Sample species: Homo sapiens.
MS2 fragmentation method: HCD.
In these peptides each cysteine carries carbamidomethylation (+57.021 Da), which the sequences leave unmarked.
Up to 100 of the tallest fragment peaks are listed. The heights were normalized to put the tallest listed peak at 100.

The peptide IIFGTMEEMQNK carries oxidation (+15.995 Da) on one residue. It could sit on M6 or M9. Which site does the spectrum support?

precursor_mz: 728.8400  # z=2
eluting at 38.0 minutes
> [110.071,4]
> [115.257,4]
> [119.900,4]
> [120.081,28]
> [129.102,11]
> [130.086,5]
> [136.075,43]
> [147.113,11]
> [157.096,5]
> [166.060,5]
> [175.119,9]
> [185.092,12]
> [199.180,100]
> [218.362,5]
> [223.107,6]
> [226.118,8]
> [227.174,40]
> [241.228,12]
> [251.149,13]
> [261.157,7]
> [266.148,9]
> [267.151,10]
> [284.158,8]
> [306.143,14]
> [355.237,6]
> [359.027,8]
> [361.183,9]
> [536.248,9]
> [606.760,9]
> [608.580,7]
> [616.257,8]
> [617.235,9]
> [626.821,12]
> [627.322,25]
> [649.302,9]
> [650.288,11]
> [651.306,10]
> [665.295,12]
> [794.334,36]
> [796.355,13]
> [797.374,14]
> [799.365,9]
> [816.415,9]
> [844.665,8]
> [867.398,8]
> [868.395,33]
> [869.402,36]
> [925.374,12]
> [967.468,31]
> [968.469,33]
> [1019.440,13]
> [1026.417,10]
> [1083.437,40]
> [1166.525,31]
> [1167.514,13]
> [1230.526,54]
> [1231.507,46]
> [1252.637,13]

The site that agrees with y4 at 536.248, y5 at 665.295 and y6 at 794.334 is M9 and not M6. With the modification at M9, the peptide reads IIFGTMEEM(+15.99)QNK.

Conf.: highly likely
Fragment annotation: 120.081: immonium F; 129.102: y1-H2O; 130.086: y1-NH3; 147.113: y1; 199.180: a2; 227.174: b2; 261.157: y2; 306.143: internal FGT; 536.248: y4; 606.760: y10-H2O 2+; 665.295: y5; 794.334: y6; 925.374: y7; 1019.440: y9-CH4SO; 1026.417: y8; 1083.437: y9; 1230.526: y10